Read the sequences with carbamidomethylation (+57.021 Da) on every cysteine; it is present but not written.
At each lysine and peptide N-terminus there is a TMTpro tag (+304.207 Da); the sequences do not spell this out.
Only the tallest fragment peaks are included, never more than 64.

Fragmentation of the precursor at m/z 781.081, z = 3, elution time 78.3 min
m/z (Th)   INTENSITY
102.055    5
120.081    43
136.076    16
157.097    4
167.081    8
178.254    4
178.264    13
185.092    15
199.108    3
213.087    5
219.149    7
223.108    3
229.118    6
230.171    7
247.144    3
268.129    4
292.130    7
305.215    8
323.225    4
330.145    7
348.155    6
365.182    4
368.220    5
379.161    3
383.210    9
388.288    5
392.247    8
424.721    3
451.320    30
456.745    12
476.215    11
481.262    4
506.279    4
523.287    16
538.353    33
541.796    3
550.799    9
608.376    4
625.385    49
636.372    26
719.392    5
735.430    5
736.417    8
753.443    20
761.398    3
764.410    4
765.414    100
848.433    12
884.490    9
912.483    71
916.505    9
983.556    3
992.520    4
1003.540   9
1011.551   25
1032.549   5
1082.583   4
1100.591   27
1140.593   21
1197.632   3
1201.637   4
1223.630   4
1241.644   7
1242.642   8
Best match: SMLEFVETPSYQSSK
ID confidence: 99%
Elemental formula: C92[13C]14H167N19[15N]4O33S
Matched intensity: 85%
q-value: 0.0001
Order taken from the database: none
Labelled peaks:
102.06	E immonium
120.08	F immonium
136.08	Y immonium
157.10	int. PS-CO
167.08	int. PS-H2O
185.09	int. PS
199.11	int. TP
219.15	int. FV-CO
229.12	int. VE
247.14	int. FV
292.13	int. YQ
305.22	tag ion
330.15	int. PSY-H2O
348.16	int. PSY
368.22	y4-H2O²⁺
379.16	int. SYQ
392.25	b1
451.32	y1
476.22	int. PSYQ
523.29	b2
538.35	y2
541.80	y7-H2O²⁺
550.80	y7²⁺
608.38	a3
625.39	y3
636.37	b3
735.43	y4-H2O
736.42	y4-NH3
753.44	y4
765.41	b4
884.49	a5
912.48	b5
916.51	y5
983.56	a6
1003.54	y6
1011.55	b6
1082.58	y7-H2O
1100.59	y7
1140.59	b7
1201.64	y8
1223.63	b8-H2O
1241.64	b8
1242.64	b8 M+1

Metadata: The sample originates from Mus musculus. Conditions of this sample: material: heart. The protein sample was treated with trypsin for digestion. Acquisition: HCD on Orbitrap Fusion Lumos.